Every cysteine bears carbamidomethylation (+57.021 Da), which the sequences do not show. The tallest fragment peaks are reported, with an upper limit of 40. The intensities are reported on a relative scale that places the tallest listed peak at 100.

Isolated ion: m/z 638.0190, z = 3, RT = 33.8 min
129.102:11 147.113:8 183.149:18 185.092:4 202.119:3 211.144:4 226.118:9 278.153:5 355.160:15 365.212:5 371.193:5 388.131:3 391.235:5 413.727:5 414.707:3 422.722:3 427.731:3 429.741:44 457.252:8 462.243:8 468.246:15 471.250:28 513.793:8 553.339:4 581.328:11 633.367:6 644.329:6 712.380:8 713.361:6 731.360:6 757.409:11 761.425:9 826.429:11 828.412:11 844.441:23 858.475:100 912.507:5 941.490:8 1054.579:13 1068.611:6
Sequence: KKEEEISPIPQELLMK
Confidence in the match: very high
PTMs: none; Molecular formula: C85H146N20O27S; Error: -1.8 ppm; Explained intensity: 83%; Protein: DNA replication licensing factor MCM2 (MCM2, P29469); Residues: 750-765; Organism: Saccharomyces cerevisiae
Fragment matches: 858.475 (y(7)); 429.741 (y(7)^2); 471.250 (b(8)^2); 844.441 (b(7)); 183.149 (internal PI-28); 355.160 (internal PQE); 468.246 (internal IPQE); 1054.579 (b(9)); 581.328 (internal PQELL); 129.102 (b(2)^2); 757.409 (b(6)); 826.429 (b(7)-18); 761.425 (y(6)); 226.118 (internal PQ); 462.243 (b(8)-18^2); 147.113 (y(1)); 941.490 (b(8)); 644.329 (b(5)); 633.367 (y(5)); 1068.611 (y(9)); 371.193 (internal QEL); 391.235 (y(3)); 278.153 (y(2)); 185.092 (internal SP); 211.144 (internal PI); 422.722 (b(7)^2)

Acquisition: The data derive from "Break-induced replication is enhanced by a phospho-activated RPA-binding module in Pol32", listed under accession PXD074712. The study covers Escherichia coli and Saccharomyces cerevisiae. Sample conditions: material: recombinant Trx-Pol32 RBM (aa 248-264) fusion protein expressed in E. coli; treatment: in vitro kinase reaction with TAP-tagged Cdc7. enzyme=trypsin. Measured on Orbitrap Exploris 480 (HCD).